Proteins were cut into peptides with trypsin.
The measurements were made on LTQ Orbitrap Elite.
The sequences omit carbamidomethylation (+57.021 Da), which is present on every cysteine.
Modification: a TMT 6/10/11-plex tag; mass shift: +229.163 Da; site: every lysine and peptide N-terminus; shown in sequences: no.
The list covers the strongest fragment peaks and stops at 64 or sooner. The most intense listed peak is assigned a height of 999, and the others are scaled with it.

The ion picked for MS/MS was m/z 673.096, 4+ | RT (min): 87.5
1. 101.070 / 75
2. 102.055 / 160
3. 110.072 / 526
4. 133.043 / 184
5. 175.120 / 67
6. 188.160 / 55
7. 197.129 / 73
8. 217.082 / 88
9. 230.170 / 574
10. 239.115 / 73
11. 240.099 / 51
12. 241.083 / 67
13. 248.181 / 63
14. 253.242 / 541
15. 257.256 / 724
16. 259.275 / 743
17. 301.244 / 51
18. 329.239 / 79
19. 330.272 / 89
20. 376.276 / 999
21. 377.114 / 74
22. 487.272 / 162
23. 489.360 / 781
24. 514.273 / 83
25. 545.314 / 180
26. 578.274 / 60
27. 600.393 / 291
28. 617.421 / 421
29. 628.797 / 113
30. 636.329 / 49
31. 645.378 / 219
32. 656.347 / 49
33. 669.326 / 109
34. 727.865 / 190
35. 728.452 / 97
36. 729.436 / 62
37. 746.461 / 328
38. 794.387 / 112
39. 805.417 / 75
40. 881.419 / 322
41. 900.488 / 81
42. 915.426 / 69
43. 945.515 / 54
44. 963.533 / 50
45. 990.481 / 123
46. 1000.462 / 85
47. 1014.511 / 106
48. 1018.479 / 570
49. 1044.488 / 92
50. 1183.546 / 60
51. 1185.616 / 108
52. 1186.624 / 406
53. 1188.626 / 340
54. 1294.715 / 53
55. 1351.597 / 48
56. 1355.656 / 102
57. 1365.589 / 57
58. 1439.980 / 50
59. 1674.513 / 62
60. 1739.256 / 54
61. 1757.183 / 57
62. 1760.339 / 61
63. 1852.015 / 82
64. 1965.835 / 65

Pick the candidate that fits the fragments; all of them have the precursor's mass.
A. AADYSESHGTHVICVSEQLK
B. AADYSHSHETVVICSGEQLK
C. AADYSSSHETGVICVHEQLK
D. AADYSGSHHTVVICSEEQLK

The answer is AADYSGSHHTVVICSEEQLK, option D.

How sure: 0.99
Ion assignments: 101.070 immonium Q, 102.055 immonium E, 110.072 immonium H, 133.043 immonium C(cam), 217.082 int(SE), 230.170 intact tag, 239.115 int(HT), 376.276 y1, 377.114 int(CSE), 487.272 b3, 489.360 y2, 578.274 b9²⁺, 600.393 y3-NH3, 617.421 y3, 628.797 b10²⁺, 669.326 b11-H2O²⁺, 727.865 b12²⁺, 728.452 y4-H2O, 729.436 y4-NH3, 746.461 y4, 794.387 b6, 881.419 b7, 945.515 y6-NH3, 990.481 a8, 1000.462 b8-H2O, 1018.479 b8, 1355.656 b11